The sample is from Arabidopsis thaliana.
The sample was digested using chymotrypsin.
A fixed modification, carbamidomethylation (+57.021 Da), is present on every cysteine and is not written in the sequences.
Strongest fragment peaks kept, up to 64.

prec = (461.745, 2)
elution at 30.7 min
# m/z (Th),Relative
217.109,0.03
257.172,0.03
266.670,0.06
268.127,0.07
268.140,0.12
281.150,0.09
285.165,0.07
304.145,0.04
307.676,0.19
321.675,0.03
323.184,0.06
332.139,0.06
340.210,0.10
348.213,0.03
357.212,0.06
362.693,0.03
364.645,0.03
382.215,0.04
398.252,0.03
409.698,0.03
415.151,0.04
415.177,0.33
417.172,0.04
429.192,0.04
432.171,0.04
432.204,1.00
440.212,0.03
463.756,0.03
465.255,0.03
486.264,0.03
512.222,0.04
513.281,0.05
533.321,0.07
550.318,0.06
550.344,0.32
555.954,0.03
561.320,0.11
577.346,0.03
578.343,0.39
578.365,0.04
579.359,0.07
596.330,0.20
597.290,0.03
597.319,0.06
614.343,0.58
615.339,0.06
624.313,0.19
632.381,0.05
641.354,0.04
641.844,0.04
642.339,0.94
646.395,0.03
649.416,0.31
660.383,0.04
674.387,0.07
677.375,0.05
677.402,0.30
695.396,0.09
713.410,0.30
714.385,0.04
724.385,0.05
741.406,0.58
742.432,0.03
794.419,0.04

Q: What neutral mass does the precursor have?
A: Subtract 1.00728 from the m/z and multiply the result by 2: 921.475 Da.

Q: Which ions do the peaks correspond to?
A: a2 = 257.172, b2-NH3 = 268.140, y2 = 281.150, b2 = 285.165, int. RM[Oxidation] = 304.145, b5^2 = 321.675, b6-NH3^2 = 362.693, b3-NH3 = 415.177, b3 = 432.204, b4-CH4SO = 465.255, b4-NH3 = 512.222, b5-CH4SO = 578.343, a5 = 614.343, b5 = 642.339, a6 = 713.410, b6-NH3 = 724.385, b6 = 741.406, y6 = 794.419

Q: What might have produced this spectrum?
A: QRM[Oxidation]PLVY (confidence 99%)

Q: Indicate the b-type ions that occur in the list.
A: b2, b3, b5 and b6.

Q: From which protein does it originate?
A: Shaggy-related protein kinase eta (ASK7, Q39011), residues 134 to 140 (not unique: other genes encoding it, 5).

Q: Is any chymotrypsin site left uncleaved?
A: 1 (after L5).